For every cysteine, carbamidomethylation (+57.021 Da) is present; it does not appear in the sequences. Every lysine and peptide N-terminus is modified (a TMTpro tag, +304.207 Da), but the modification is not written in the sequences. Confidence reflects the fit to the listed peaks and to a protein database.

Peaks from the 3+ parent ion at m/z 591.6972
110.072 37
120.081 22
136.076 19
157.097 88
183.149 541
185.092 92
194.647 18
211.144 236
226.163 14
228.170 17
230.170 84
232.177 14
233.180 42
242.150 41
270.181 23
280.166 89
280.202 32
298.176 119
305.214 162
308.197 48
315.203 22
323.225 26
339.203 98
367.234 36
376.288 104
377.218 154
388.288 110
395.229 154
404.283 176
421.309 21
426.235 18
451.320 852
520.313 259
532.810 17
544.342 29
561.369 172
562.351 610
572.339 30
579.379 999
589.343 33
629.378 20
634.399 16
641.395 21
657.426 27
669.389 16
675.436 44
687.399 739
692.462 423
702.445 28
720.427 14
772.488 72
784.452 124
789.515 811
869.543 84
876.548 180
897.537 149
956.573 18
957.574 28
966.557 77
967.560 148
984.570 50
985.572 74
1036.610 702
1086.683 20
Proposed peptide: VDAPPLSPLQK (0.99)
Precursor mass error: +0.3 ppm
Cleavages seen: 8 of 10
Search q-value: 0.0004
Source protein: Microtubule-associated protein (MAP4, A0A9F5IVT9)
Taxon: Python bivittatus
Observed mass: 1772.070 Da
Peak identities: 579.379 -> y_2, 451.320 -> y_1, 789.515 -> y_4, 687.399 -> b_4, 562.351 -> a_3, 183.149 -> internal-PL-CO, 692.462 -> y_3, 211.144 -> internal-PL, 876.548 -> y_5, 404.283 -> b_1, 561.369 -> y_2-H2O, 305.214 -> whole tag, 395.229 -> internal-PPLS, 897.537 -> b_6, 784.452 -> b_5, 298.176 -> internal-PLS, 376.288 -> a_1, 339.203 -> internal-PLQ, 185.092 -> internal-SP, 280.166 -> internal-PLS-H2O, 157.097 -> internal-SP-CO, 869.543 -> a_6, 966.557 -> b_7-H2O, 772.488 -> y_4-NH3, 984.570 -> b_7, 308.197 -> internal-PPL, 675.436 -> y_3-NH3, 242.150 -> internal-LQ, 572.339 -> b_3-H2O, 1086.683 -> y_7, 426.235 -> internal-SPLQ, 956.573 -> a_7, 669.389 -> b_4-H2O, 226.163 -> y_1²⁺

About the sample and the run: Species of origin: Python bivittatus. Experimental condition: material: heart ventricle tissue; mixed: pooled feeding timepoints (TMT multiplex). The peptides result from digestion with trypsin. Source instrument: Q Exactive HF-X. Peaks come from MaxQuant's processed lists, in which most multiply charged fragments are given as 1+.